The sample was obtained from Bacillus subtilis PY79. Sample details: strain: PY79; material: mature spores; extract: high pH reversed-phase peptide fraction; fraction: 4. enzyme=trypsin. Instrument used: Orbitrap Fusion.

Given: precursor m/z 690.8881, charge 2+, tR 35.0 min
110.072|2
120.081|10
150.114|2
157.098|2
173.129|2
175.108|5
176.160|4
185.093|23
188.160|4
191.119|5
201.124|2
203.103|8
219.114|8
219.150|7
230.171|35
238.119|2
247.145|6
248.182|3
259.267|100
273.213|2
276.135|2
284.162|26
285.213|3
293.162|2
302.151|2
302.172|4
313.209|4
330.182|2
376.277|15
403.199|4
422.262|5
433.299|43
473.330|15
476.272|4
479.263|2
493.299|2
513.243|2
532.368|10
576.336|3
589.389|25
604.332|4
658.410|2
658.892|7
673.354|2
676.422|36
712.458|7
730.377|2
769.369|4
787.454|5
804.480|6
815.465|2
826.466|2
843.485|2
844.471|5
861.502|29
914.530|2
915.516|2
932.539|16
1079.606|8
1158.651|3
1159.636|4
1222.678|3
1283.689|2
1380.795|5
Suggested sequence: TTVFAGQSGVGK[TMT6plex]
Est. probability: 99%
PTMs: a TMT 6/10/11-plex tag on K12 | Chemical formula: C58[13C]4H102N15[15N]O19 | Cleavages seen: 10 of 11 | Neutral mass: 1379.762 Da | Residues whose order the peaks leave open: none
Peak labels: 433.299 is y2, 676.422 is y5, 230.171 is intact tag, 861.502 is y7, 284.162 is b3-H2O, 589.389 is y4, 185.093 is b2-H2O, 932.539 is y8, 376.277 is y1, 120.081 is F immonium, 532.368 is y3, 203.103 is b2, 219.114 is internal FA, 1079.606 is y9, 219.150 is internal VF-CO, 804.480 is y6, 247.145 is internal VF, 787.454 is y6-NH3, 191.119 is internal FA-CO, 175.108 is a2, 844.471 is y7-NH3, 302.172 is b3, 658.410 is y5-H2O, 201.124 is internal TV, 173.129 is internal TV-CO, 843.485 is y7-H2O, 157.098 is internal GV, 276.135 is internal FAG, 915.516 is y8-NH3, 914.530 is y8-H2O